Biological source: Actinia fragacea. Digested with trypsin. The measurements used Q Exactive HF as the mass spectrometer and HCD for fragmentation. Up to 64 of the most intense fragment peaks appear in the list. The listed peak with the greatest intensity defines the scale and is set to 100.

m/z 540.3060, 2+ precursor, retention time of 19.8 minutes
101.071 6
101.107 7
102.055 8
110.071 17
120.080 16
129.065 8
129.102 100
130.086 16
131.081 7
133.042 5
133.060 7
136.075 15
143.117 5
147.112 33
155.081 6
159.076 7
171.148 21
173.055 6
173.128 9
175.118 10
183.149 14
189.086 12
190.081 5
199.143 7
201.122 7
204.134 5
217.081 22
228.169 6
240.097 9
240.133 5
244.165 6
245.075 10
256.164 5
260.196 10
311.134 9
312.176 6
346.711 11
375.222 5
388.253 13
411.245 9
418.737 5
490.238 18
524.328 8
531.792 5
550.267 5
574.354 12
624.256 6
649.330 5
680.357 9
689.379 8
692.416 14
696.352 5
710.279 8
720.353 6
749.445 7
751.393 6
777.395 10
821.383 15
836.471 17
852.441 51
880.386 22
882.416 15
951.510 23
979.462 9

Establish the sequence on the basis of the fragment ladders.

A precursor at m/z 540.3060 with charge 2+ means a neutral mass of 1078.597 Da.

Reading from the C-terminal end, the y series starts at water plus a proton (19.018):
y1 147.112: +128.094 = K
y2 260.196: +113.084 = L/I
y 388.253: +128.057 = possibly Q, or A + G (order not shown)
y 574.354: +186.101 = possibly S + V (order not shown)
y 689.379: +115.025 = D
y 852.441: +163.062 = Y
y 951.510: +99.069 = V
Difference between MH+ and the last y ion: 128.09 = K

Together the steps give KVYD[186.101 Da][128.057 Da]LK, with each open stretch written as its mass. Any L could be I.

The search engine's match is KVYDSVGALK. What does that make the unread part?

186.101 Da is SV, whose residues add up to 186.100.
128.057 Da is GA, whose residues add up to 128.059.
Calculated mass 1078.602 Da; observed 1078.597 Da.

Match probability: 0.99
Assignments: 147.112 y1 +K, 260.196 y2 +L, 388.253 y4 +GA, 244.165 y5++ +V, 574.354 y6 +S, 689.379 y7 +D, 852.441 y8 +Y, 951.510 y9 +V, 228.169 b2 +KV, 129.102 y1-H2O, 130.086 y1-NH3, 101.107 a1, 531.792 precursor-NH3++, 136.075 imm. Y